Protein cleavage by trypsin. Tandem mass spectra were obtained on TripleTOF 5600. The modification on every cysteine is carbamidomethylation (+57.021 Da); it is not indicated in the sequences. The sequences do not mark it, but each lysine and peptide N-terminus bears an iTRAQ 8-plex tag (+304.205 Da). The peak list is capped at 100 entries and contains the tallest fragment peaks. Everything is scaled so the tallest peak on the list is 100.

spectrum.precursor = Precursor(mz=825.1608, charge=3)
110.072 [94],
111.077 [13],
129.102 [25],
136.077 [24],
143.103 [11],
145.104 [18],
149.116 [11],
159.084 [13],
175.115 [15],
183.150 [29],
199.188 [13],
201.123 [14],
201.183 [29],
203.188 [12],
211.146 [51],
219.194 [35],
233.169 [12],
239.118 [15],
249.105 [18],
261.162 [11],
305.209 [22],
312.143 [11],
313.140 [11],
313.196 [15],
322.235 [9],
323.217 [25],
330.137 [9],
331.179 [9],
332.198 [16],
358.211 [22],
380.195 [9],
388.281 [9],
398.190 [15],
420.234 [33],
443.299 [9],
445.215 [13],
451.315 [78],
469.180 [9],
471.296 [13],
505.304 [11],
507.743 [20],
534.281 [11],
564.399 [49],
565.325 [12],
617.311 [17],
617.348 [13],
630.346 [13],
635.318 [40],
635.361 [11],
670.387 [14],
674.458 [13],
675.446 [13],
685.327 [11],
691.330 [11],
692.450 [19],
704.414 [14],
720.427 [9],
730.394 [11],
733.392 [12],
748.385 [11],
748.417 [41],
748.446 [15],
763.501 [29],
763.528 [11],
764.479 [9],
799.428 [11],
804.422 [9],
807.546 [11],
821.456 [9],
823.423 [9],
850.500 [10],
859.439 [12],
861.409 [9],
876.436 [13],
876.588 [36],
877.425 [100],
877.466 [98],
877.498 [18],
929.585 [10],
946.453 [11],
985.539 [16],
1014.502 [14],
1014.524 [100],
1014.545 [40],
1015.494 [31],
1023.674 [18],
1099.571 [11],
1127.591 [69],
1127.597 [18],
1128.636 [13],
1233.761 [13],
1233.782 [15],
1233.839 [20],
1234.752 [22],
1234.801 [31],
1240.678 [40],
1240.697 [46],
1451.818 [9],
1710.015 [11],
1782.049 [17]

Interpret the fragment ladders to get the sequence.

Converting the precursor at m/z 825.1608 (3+) to neutral mass gives 2472.461 Da.

y ions read from the C-terminal end; the starting point is water plus a proton (19.018):
y1 451.315: +432.297 = K(+304.21)
y2 564.399: +113.084 = L/I
y3 692.450: +128.051 = Q
y4 763.501: +71.051 = A
y5 876.588: +113.087 = L/I
y(n) 1233.782: +357.194 = a stretch of undetermined residues
Last y -> MH+ (whole peptide): 1239.69 = a stretch of undetermined residues

b-ion ladder, read starting at the N-terminus, from a single proton (1.007):
b1 420.234: +419.227 = D with the terminal +304.21
b2 534.281: +114.047 = N
b3 635.318: +101.037 = T
b4 748.417: +113.099 = L/I
b5 877.466: +129.049 = E
b6 1014.524: +137.058 = H
b7 1127.597: +113.073 = L/I
b8 1240.678: +113.081 = L/I

Together the steps give DNTLEHLL(357.194 Da)LAQLK, with each open stretch written as its mass. Mass does not tell L from I, so L stands for either.

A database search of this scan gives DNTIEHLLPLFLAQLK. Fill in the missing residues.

PLF accounts for the 357.194 gap (calc. 357.205).
The peptide's calculated mass is 2472.457 Da.

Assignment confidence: confident
Matched peaks:
Imm-H: 110.072
Imm-H iso1: 111.077
intact tag: 305.209
int(FLA): 332.198
int(PLF): 358.211
b1+: 420.234
y1+: 451.315
int(LPLF): 471.296
b2+: 534.281
y2+: 564.399
b3-H2O+: 617.311
b3+: 635.318
int(PLFLAQ): 670.387
y3-NH3+: 675.446
y3+: 692.450
b4-H2O+: 730.394
b4+: 748.417
y4+: 763.501
b5-H2O+: 859.439
y5+: 876.588
b5+: 877.466
b6+: 1014.524
b7+: 1127.597
y8+: 1233.782
b8+: 1240.678